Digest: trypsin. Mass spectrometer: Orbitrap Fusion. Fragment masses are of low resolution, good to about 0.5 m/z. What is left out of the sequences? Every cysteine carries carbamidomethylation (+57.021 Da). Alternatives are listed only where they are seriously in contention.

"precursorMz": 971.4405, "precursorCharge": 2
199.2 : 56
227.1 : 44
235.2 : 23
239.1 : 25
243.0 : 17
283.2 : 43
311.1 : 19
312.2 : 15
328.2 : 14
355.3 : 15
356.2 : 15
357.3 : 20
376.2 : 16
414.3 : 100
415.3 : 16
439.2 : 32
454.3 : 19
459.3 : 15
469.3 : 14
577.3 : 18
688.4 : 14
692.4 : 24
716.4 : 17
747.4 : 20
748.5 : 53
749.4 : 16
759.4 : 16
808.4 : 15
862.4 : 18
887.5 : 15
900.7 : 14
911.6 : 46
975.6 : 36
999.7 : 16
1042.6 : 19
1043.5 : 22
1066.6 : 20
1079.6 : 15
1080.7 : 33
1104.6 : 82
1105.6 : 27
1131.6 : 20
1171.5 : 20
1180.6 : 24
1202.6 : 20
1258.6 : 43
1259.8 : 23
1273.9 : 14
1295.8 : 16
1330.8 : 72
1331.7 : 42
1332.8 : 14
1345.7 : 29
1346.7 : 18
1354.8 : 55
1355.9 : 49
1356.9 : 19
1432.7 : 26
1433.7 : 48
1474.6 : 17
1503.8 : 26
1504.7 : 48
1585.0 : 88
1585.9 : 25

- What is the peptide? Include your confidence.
  FYQASSSEMYGNYPGIK [high, 99%]

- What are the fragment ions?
  414.3  y_4
577.3  y_5
748.5  y_7
911.6  y_8
1042.6  y_9
1171.5  y_10
1258.6  y_11
1345.7  y_12
1432.7  y_13
1503.8  y_14
311.1  b_2
439.2  b_3
283.2  a_2
415.3  y_4 isotope
749.4  y_7 isotope
1346.7  y_12 isotope

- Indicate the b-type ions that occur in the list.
  b2 and b3.

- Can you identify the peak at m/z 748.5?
  The peak at m/z 748.5 comes from y_7, that is, the last 7 residues (GNYPGIK), charge 1+.

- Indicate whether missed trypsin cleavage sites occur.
  No missed cleavages.